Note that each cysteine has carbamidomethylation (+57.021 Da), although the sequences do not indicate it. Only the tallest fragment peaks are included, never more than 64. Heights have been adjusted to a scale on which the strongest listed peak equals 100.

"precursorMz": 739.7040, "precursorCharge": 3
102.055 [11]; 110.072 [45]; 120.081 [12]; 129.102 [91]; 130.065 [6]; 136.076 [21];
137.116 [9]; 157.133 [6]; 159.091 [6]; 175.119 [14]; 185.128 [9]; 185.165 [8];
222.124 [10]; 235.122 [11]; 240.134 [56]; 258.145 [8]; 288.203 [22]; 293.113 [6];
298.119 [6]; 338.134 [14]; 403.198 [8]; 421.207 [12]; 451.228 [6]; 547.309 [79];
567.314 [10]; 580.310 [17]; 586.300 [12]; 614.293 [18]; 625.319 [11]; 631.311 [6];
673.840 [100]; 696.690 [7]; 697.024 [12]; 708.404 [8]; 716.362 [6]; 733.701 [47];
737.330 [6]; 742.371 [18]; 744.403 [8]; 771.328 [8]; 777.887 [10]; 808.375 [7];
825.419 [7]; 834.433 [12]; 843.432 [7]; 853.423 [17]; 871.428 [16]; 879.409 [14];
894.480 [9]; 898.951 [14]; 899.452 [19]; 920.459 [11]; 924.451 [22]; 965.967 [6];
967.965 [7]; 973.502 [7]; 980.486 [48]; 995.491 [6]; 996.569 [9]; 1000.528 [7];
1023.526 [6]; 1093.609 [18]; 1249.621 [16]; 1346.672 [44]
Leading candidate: EKYELAHPPEEWKYELR, 99%
Mods: none; Theoretical neutral mass: 2216.0902 Da; Intensity explained: 62%; Bonds covered: 14 of 16; From protein: Focal adhesion kinase 1 (PTK2, Q05397); Residues: 109-125; Precursor neutral mass: 2216.090 Da
Ions assigned: 102.06 (a1), 110.07 (immonium H), 136.08 (immonium Y), 157.13 (internal LA-28), 159.09 (immonium W), 175.12 (y1), 185.13 (internal LA), 240.13 (b2-18), 258.15 (b2), 288.20 (y2), 293.11 (internal YE), 403.20 (b3-18), 421.21 (b3), 451.23 (internal ELAH), 580.31 (y4), 625.32 (y9^2), 673.84 (y10^2), 696.69 (y16^3), 697.02 (y16^3 isotope), 708.40 (y5), 716.36 (b6-18), 733.70 (precursor-18^3), 742.37 (y11^2), 777.89 (y12^2), 825.42 (y13-18^2), 834.43 (y13^2), 843.43 (a7), 853.42 (b7-18), 871.43 (b7), 894.48 (y6), 898.95 (y14^2), 899.45 (y14^2 isotope), 980.49 (y15^2), 1023.53 (y7), 1249.62 (y9), 1346.67 (y10)

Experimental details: Biological source: Homo sapiens. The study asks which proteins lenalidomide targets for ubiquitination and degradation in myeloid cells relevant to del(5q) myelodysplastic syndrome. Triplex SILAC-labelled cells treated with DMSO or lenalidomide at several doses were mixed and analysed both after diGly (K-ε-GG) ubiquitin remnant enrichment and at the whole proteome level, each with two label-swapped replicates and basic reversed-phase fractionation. Digestion protease: trypsin. The peptide ions were fragmented by HCD.